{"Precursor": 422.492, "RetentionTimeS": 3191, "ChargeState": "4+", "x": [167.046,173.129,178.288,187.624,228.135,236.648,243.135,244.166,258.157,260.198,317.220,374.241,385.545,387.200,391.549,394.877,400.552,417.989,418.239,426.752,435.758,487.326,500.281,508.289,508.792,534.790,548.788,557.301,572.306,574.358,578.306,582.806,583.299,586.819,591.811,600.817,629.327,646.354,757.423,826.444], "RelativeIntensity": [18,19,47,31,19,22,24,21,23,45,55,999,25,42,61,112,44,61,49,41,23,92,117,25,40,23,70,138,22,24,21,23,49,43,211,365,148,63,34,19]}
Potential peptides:
1) TRELEKLENSLGGIK (very high, 99%)
Molecular formula: C72H127N21O25 | Theoretical neutral mass: 1685.9312 Da | Share of listed intensity explained: 80% | Backbone bonds with an ion: 11 of 14 | Species: Escherichia coli | Precursor neutral mass: 1685.939 Da | Residues the ladder does not order: T1-R2, E8-N9, I14-K15
Assigned peaks: {"260.198": "y2", "317.220": "y3", "374.241": "y4", "187.624": "y4²⁺", "487.326": "y5", "244.166": "y5²⁺", "574.358": "y6", "258.157": "b2", "387.200": "b3", "500.281": "b4", "629.327": "b5", "757.423": "b6", "435.758": "b7²⁺", "557.301": "b9²⁺", "600.817": "b10²⁺", "426.752": "b7-H2O²⁺", "548.788": "b9-NH3²⁺", "591.811": "b10-H2O²⁺", "417.989": "p-H2O⁴⁺", "418.239": "p-NH3⁴⁺", "228.135": "internal LGG", "243.135": "internal EL"}

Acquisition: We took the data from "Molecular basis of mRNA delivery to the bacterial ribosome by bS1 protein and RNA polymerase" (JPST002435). The biological source of the sample is Escherichia coli. Experimental condition: fraction: peptide SEC fraction 10. The protein sample was treated with trypsin for digestion. Precursors were fragmented using HCD; instrument: Orbitrap Fusion Lumos.